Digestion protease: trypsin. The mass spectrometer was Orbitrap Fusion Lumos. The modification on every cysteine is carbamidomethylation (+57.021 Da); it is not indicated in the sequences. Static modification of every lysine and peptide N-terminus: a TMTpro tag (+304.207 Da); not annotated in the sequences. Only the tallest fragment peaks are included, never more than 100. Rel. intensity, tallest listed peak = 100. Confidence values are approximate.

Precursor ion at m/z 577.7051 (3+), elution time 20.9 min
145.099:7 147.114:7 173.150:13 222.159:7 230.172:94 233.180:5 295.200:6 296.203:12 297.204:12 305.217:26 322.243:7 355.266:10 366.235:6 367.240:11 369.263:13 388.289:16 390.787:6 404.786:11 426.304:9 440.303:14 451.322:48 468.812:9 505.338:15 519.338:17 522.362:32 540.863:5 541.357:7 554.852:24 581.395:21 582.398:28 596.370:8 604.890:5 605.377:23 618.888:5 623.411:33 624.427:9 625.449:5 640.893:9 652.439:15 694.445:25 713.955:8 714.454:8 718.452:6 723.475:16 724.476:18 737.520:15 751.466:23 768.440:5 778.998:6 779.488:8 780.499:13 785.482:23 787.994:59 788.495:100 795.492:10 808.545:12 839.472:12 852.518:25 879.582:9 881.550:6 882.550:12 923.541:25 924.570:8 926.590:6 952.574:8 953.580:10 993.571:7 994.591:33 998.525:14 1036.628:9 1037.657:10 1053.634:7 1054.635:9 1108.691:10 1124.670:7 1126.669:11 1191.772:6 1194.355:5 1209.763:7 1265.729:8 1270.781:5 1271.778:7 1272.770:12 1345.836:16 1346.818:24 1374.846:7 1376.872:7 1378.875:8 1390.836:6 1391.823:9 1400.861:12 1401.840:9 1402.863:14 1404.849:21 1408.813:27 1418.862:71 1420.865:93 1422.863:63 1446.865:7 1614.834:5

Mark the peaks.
{"451.322": "y1", "623.411": "y3", "994.591": "y8", "522.362": "y2", "305.217": "tag ion", "852.518": "y6", "694.445": "y4", "923.541": "y7", "554.852": "b6^2+", "605.377": "b7^2+", "519.338": "b5^2+", "737.520": "b1", "505.338": "y2-NH3", "440.303": "b3^2+", "369.263": "b1^2+", "808.545": "b2", "404.786": "b2^2+", "795.492": "y5", "1108.691": "b6", "1037.657": "b5", "879.582": "b3", "640.893": "b8^2+", "468.812": "b4^2+", "596.370": "b7-H2O^2+", "1209.763": "b7"}

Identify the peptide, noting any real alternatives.
1. KAAGTATAK: 0.99